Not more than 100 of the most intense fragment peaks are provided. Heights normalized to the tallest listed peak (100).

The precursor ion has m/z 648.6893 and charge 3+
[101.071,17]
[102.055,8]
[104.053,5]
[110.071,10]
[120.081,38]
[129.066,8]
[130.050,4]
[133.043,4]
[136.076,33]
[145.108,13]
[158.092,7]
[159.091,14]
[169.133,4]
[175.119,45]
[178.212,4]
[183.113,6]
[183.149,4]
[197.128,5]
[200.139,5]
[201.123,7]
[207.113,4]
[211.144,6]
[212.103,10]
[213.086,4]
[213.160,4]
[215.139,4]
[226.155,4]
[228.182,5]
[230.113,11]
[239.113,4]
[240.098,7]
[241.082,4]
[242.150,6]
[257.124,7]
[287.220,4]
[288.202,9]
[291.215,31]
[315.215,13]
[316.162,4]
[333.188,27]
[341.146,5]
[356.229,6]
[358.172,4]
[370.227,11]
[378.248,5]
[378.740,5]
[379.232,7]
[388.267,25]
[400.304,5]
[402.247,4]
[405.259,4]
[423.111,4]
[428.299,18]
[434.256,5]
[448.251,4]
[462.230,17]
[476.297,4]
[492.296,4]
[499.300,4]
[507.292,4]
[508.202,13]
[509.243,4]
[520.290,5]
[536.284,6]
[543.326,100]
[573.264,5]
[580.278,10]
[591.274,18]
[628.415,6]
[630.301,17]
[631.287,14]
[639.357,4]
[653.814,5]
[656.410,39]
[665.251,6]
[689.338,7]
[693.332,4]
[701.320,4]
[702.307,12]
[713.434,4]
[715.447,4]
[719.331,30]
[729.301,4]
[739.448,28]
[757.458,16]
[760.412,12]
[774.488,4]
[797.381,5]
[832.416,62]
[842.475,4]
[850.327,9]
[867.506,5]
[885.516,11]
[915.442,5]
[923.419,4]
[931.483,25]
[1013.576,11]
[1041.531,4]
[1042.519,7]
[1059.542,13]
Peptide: (+144.10)-GLLDLTQQVLQEEGTR
Estimated confidence: 99%
Modified residues: an iTRAQ 4-plex tag on the N-terminus | Chemical formula: C80[13C]3H142N23[15N]O29 | Mass error: +0.8 ppm | Share of listed intensity explained: 57% | Bonds covered: 13 of 15 | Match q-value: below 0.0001 | Source protein: Mitochondrial thiamine pyrophosphate carrier (Slc25a19, Q9DAM5) | Residues: 264-279 | Species: Mus musculus | Measured neutral mass: 1943.046 Da
Marked peaks: 101.07 = imm(Q) | 102.06 = imm(E) | 145.11 = tag ion | 158.09 = y1-NH3 | 175.12 = y1 | 197.13 = internal LT-H2O | 212.10 = internal TQ-H2O | 213.16 = internal VL | 215.14 = internal LT | 230.11 = internal TQ | 242.15 = internal LQ | 257.12 = internal QQ | 287.22 = a2 | 315.22 = b2 | 316.16 = y3-NH3 | 333.19 = y3 | 358.17 = internal TQQ | 400.30 = a3 | 428.30 = b3 | 462.23 = y4 | 543.33 = b4 | 573.26 = y5-H2O | 591.27 = y5 | 628.42 = a5 | 656.41 = b5 | 701.32 = y6-H2O | 702.31 = y6-NH3 | 719.33 = y6 | 739.45 = b6-H2O | 757.46 = b6 | 832.42 = y7 | 867.51 = b7-H2O | 885.52 = b7 | 931.48 = y8 | 1013.58 = b8 | 1041.53 = y9-H2O | 1042.52 = y9-NH3 | 1059.54 = y9

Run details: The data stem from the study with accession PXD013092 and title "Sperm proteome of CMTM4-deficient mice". The sample was taken from Mus musculus. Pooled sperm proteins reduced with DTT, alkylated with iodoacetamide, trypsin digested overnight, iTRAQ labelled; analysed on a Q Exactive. Recorded for this sample: material: sperm; itraq mix: Cmtm4 knockout and wild type. The digestion used trypsin. MS instrument: Q Exactive.